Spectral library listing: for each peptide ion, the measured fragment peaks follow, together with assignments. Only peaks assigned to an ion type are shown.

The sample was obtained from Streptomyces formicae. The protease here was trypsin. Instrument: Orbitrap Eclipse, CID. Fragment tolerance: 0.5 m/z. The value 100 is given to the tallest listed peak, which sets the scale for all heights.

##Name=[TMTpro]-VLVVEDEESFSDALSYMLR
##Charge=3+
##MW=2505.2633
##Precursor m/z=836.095
| m/z | Relative | Ion |
| ---: | ---: | ---: |
| 288.24 | 12 | y2+ |
| 419.28 | 40 | y3+ |
| 582.32 | 62 | y4+ |
| 583.36 | 14 | y4+ 13C |
| 609.35 | 15 | b8++ |
| 616.43 | 25 | b3+ |
| 643.92 | 19 | b9-H2O++ |
| 652.80 | 12 | b9++ |
| 669.34 | 100 | y5+ |
| 670.37 | 23 | y5+ 13C |
| 715.49 | 32 | b4+ |
| 717.55 | 71 | b10-H2O++ |
| 765.31 | 12 | y13-H2O++ or y6-NH3+ |
| 769.92 | 32 | b11++ |
| 782.47 | 38 | y6+ |
| 818.48 | 78 | b12-H2O++ |
| 844.50 | 16 | b5+ |
| 853.47 | 13 | y7+ |
| 862.95 | 65 | b13++ |
| 919.48 | 77 | b14++ |
| 954.01 | 18 | b15-H2O++ |
| 962.99 | 59 | b15++ |
| 968.54 | 27 | y8+ |
| 1035.52 | 47 | b16-H2O++ |
| 1055.59 | 39 | y9+ |
| 1056.56 | 12 | y9+ 13C |
| 1110.01 | 25 | b17++ |
| 1166.62 | 26 | b18++ |
| 1217.67 | 20 | b8+ |
| 1286.64 | 11 | b9-H2O+ |
$$$$
Certainty: very high

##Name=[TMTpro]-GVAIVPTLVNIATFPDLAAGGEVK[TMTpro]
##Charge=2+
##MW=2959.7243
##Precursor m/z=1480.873
| m/z | Relative | Ion |
| ---: | ---: | ---: |
| 532.32 | 16 | b3+ |
| 645.46 | 39 | b4+ |
| 744.49 | 72 | b5+ |
| 745.45 | 30 | b5+ 13C |
| 793.45 | 16 | y5+ |
| 1048.60 | 17 | y8+ |
| 1055.70 | 12 | b8+ |
| 1154.74 | 22 | b9+ |
| 1155.74 | 18 | b9+ 13C |
| 1260.71 | 100 | y10+ |
| 1261.71 | 98 | y10+ 13C |
| 1268.76 | 12 | b10+ |
| 1381.79 | 26 | b11+ |
| 1407.76 | 29 | y11+ |
| 1408.77 | 28 | y11+ 13C |
| 1452.87 | 23 | b12+ |
| 1453.91 | 21 | b12+ 13C |
| 1508.81 | 22 | y12+ |
| 1509.79 | 25 | y12+ 13C |
| 1553.89 | 11 | b13+ |
| 1579.78 | 36 | y13+ |
| 1580.84 | 43 | y13+ 13C |
| 1683.00 | 26 | b14-H2O+ |
| 1683.95 | 49 | b14-NH3+ |
| 1701.01 | 16 | b14+ |
| 1701.98 | 17 | b14+ 13C |
| 1806.88 | 18 | y15+ |
| 1807.93 | 24 | y15+ 13C |
$$$$
Certainty: very high

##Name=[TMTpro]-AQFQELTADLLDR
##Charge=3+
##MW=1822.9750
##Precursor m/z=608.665
| m/z | Relative | Ion |
| ---: | ---: | ---: |
| 290.14 | 57 | y2+ |
| 390.23 | 17 | b4++ |
| 403.20 | 31 | y3+ |
| 504.30 | 42 | b2+ |
| 511.30 | 63 | b6++ |
| 516.34 | 17 | y4+ |
| 552.84 | 23 | b7-H2O++ |
| 561.81 | 81 | b7++ |
| 588.33 | 74 | b8-H2O++ |
| 597.35 | 77 | b8++ |
| 631.38 | 60 | y5+ |
| 651.38 | 20 | b3+ |
| 655.25 | 31 | b9++ |
| 702.44 | 72 | y6+ |
| 703.43 | 43 | y6+ 13C |
| 711.28 | 40 | b10++ |
| 768.41 | 100 | b11++ |
| 803.47 | 70 | y7+ |
| 908.47 | 24 | b5+ |
| 916.52 | 19 | y8+ |
| 1028.53 | 14 | y9-NH3+ |
$$$$
Certainty: very high